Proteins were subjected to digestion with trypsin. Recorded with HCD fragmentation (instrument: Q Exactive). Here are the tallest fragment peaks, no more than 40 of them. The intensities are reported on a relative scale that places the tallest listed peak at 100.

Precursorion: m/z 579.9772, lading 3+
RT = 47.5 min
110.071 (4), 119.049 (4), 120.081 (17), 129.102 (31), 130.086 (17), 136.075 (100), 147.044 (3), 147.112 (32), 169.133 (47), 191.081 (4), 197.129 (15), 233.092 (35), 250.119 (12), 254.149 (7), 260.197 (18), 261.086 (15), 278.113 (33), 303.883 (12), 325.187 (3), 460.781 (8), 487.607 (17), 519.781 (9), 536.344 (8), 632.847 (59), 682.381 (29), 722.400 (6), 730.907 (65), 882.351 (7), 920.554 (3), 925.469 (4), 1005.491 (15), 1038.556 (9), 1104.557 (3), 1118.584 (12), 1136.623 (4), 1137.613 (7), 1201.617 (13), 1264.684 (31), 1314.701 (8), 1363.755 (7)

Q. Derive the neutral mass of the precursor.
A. 1736.910 Da, where the mass equals 3 times (m/z − 1.00728).

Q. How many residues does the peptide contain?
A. The peptide has 15 residues.

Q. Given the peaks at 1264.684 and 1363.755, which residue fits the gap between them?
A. Here the gap is 99.071, a match for valine (V) with its residue mass of 99.068.

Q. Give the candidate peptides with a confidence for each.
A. YNPVGASELRDLYLK
How sure: 99%

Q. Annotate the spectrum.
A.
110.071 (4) none, 119.049 (4) none, 120.081 (17) none, 129.102 (31) y1-H2O, 130.086 (17) y1-NH3, 136.075 (100) imm Y, 147.044 (3) none, 147.112 (32) y1, 169.133 (47) int PV-CO, 191.081 (4) none, 197.129 (15) int PV, 233.092 (35) none, 250.119 (12) a2, 254.149 (7) int PVG, 260.197 (18) y2, 261.086 (15) b2-NH3, 278.113 (33) b2, 303.883 (12) none, 325.187 (3) int PVGA, 460.781 (8) y7++, 487.607 (17) y13+++, 519.781 (9) none, 536.344 (8) y4, 632.847 (59) y11++, 682.381 (29) y12++, 722.400 (6) y13-NH3++, 730.907 (65) y13++, 882.351 (7) none, 920.554 (3) y7, 925.469 (4) none, 1005.491 (15) none, 1038.556 (9) none, 1104.557 (3) none, 1118.584 (12) none, 1136.623 (4) y9, 1137.613 (7) none, 1201.617 (13) none, 1264.684 (31) y11, 1314.701 (8) none, 1363.755 (7) y12